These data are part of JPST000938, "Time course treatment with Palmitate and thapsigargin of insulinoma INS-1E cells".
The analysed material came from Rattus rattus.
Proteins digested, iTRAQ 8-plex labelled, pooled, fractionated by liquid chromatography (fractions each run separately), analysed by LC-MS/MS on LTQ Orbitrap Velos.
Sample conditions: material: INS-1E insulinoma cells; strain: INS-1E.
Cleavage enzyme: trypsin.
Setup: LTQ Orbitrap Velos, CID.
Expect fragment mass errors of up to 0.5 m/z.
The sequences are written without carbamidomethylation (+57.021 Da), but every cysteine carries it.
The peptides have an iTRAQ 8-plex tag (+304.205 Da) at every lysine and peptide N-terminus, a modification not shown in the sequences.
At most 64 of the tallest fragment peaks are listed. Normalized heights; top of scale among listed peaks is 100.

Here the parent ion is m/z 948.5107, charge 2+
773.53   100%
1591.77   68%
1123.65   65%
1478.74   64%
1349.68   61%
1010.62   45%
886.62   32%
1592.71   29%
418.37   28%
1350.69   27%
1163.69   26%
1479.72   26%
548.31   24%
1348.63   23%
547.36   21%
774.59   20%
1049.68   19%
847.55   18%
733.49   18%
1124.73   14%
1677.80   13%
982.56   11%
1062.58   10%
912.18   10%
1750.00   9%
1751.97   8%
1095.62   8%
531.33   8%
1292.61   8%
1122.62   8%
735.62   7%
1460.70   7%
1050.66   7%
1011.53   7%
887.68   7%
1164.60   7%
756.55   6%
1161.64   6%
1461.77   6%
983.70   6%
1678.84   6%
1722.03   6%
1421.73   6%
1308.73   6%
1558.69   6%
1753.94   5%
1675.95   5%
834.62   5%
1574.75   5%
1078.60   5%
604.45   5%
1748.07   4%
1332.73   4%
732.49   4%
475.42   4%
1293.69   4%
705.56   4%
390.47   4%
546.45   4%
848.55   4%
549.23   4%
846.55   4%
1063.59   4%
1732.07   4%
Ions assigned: 548.31 y4 | 773.53 y6 | 886.62 y7 | 1049.68 y8 | 1163.69 y9 | 1292.61 y10 | 1349.68 y11 | 1478.74 y12 | 418.37 b1 | 547.36 b2 | 604.45 b3 | 733.49 b4 | 847.55 b5 | 1010.62 b6 | 1123.65 b7 | 1348.63 b9 | 1722.03 b12 | 531.33 y4-NH3 | 756.55 y6-NH3 | 1332.73 y11-NH3 | 1460.70 y12-H2O | 390.47 a1 | 705.56 a4 | 982.56 a6 | 1095.62 a7 | 549.23 y4 iso1 | 774.59 y6 iso1 | 848.55 b5 iso1 | 887.68 y7 iso1 | 1011.53 b6 iso1 | 1050.66 y8 iso1 | 1124.73 b7 iso1 | 1164.60 y9 iso1 | 1293.69 y10 iso1 | 1350.69 y11 iso1 | 1479.72 y12 iso1
Sequence: IEGENYLPQPIYR (firm)
Mods: only the fixed ones
Chemical formula: C80[13C]7H134N21[15N]O25
Precursor error: -1.4 ppm
Bond coverage: 9 of 12
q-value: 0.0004
Residues whose order the peaks leave open: P8-Q9, P10-Y12